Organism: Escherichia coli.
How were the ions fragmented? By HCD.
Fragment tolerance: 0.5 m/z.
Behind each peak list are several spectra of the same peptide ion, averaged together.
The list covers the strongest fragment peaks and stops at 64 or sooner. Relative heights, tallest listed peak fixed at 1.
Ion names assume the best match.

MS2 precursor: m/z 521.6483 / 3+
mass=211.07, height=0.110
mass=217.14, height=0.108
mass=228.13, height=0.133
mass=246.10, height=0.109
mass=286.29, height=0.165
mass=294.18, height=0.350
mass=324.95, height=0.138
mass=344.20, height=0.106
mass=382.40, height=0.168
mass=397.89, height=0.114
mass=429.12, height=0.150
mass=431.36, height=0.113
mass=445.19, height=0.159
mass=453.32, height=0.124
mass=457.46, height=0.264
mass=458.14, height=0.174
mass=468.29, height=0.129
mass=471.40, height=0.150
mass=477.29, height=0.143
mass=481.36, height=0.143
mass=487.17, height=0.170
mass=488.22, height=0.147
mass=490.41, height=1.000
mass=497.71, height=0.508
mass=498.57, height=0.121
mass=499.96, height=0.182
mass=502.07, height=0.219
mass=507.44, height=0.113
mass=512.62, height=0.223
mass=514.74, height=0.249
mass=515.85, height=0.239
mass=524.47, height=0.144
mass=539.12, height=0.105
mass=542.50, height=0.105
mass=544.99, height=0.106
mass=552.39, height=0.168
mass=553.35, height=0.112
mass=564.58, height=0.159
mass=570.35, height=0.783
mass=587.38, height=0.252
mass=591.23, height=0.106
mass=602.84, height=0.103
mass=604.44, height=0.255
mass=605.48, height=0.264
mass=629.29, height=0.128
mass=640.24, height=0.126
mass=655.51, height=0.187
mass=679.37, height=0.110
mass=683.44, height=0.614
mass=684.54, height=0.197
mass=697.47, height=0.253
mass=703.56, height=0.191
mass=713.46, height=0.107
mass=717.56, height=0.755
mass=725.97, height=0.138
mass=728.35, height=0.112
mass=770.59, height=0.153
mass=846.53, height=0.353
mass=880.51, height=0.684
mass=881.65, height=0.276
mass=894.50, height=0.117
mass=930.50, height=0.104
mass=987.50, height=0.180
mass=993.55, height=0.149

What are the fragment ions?
y2 294.18
y4 490.41
y5 604.44
y6 717.56
y7 880.51
y8 993.55
y8(2+) 497.71
b6 570.35
b7 683.44
b8 846.53
y5-NH3 587.38
b5-H2O 481.36
b6-H2O 552.39
b7 iso1 684.54
y7 iso1 881.65

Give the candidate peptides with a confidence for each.
KLGVTALYLNPVFK
Posterior probability: 0.99

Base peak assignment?
The signal at m/z 490.41 corresponds to y4, namely the last 4 residues (PVFK), charge 1+.

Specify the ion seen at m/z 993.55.
The signal at m/z 993.55 corresponds to y8, namely the last 8 residues (LYLNPVFK), charge 1+.